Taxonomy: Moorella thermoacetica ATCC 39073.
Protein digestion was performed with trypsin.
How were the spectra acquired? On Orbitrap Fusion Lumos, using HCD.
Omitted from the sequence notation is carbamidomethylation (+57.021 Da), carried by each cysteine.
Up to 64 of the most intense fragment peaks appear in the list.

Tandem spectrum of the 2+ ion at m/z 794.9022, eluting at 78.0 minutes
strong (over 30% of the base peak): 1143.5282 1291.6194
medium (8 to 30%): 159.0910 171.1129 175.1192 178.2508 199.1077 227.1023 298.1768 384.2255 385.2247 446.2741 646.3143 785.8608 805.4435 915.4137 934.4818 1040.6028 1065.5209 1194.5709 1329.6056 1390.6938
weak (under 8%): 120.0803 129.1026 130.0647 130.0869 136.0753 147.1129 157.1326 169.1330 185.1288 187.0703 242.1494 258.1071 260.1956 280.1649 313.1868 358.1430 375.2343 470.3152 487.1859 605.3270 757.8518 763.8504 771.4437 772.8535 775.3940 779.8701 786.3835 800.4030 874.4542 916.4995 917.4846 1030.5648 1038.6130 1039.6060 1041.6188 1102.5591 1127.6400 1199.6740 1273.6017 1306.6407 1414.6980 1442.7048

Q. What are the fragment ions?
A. 175.1192 [y1] | 375.2343 [y3] | 605.3270 [y5] | 805.4435 [y7] | 934.4818 [y8] | 1065.5209 [y9] | 1194.5709 [y10] | 1291.6194 [y11] | 646.3143 [y11²⁺] | 1390.6938 [y12] | 199.1077 [b2] | 298.1768 [b3] | 1273.6017 [y11-H2O] | 280.1649 [b3-H2O] | 171.1129 [a2] | 786.3835 [precursor-NH3²⁺] | 227.1023 [PE internal] | 358.1430 [PEM internal] | 487.1859 [PEME internal]

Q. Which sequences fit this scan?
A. TPVPEMESLTELSR
Est. probability: 0.99